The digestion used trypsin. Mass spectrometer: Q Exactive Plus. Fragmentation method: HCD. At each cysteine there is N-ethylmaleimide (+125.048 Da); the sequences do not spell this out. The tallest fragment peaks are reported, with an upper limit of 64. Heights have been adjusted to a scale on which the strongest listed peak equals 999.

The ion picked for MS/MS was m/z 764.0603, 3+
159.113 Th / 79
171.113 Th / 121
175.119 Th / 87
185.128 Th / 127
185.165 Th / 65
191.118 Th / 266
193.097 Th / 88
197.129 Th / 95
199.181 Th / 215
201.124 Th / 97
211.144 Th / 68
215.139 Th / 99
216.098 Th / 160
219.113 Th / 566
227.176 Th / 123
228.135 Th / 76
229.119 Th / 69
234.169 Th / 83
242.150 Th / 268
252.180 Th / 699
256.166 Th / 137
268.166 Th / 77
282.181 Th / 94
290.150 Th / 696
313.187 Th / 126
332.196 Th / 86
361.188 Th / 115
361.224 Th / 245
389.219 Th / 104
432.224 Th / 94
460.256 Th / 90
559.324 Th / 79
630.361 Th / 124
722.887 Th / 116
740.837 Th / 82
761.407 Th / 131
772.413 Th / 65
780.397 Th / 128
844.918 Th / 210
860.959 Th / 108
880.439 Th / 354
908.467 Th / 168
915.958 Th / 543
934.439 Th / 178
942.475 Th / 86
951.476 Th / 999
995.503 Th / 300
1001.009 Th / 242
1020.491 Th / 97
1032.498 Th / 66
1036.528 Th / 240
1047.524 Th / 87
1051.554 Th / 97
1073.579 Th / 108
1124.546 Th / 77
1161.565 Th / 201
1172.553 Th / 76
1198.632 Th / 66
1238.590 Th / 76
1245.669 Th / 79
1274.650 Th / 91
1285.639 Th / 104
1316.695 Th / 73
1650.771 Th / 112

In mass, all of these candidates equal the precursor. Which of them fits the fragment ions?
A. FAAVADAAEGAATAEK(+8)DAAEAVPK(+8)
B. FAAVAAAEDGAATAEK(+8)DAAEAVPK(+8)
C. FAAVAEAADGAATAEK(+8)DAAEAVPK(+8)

B = FAAVAAAEDGAATAEK(+8)DAAEAVPK(+8).

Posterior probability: 99%
Peak annotations: 252.180 = y(2) +PK(+8), 1073.579 = y(10), 1245.669 = y(12) +TA, 1316.695 = y(13) +A, 722.887 = y(15)^2 +GA, 780.397 = y(16)^2 +D, 844.918 = y(17)^2 +E, 880.439 = y(18)^2 +A, 915.958 = y(19)^2 +A, 951.476 = y(20)^2 +A, 1001.009 = y(21)^2 +V, 1036.528 = y(22)^2 +A, 219.113 = b(2) +FA, 290.150 = b(3) +A, 389.219 = b(4) +V, 460.256 = b(5) +A, 234.169 = y(2)-18, 942.475 = y(20)-18^2, 191.118 = a(2), 361.224 = a(4), 171.113 = int AV, 197.129 = int VP, 242.150 = int AAV, 268.166 = int AVP, 313.187 = int AAVA